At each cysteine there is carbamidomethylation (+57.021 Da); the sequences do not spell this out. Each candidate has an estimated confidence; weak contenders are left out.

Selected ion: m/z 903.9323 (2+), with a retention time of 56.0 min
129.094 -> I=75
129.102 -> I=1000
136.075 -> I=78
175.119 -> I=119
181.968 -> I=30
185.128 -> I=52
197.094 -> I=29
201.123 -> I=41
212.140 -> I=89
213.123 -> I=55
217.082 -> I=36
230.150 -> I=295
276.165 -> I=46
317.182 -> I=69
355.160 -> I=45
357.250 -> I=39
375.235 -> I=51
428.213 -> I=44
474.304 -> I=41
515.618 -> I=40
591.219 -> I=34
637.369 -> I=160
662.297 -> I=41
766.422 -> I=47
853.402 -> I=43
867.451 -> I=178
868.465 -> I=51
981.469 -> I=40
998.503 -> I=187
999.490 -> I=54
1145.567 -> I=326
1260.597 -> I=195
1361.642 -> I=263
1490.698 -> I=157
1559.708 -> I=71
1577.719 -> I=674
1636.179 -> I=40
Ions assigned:
m/z 175.119: y1
m/z 276.165: y2
m/z 375.235: y3
m/z 474.304: y4
m/z 637.369: y5
m/z 766.422: y6
m/z 867.451: y7
m/z 998.503: y8
m/z 1145.567: y9
m/z 1260.597: y10
m/z 1361.642: y11
m/z 1490.698: y12
m/z 1577.719: y13
m/z 853.402: y14²⁺
m/z 230.150: b2
m/z 317.182: b3
m/z 662.297: b6
m/z 981.469: y8-NH3
m/z 1559.708: y13-H2O
m/z 212.140: b2-H2O
m/z 213.123: b2-NH3
m/z 428.213: b4-H2O
m/z 201.123: internal-VT
m/z 217.082: internal-SE
m/z 136.075: immonium Y
First choice: TKSETDFMTEYVVTR
Probability: 99%
Formula: C78H123N19O28S
Residues the ladder does not order: none

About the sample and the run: Enzymatic digestion was performed using trypsin. Setup: Q Exactive, HCD.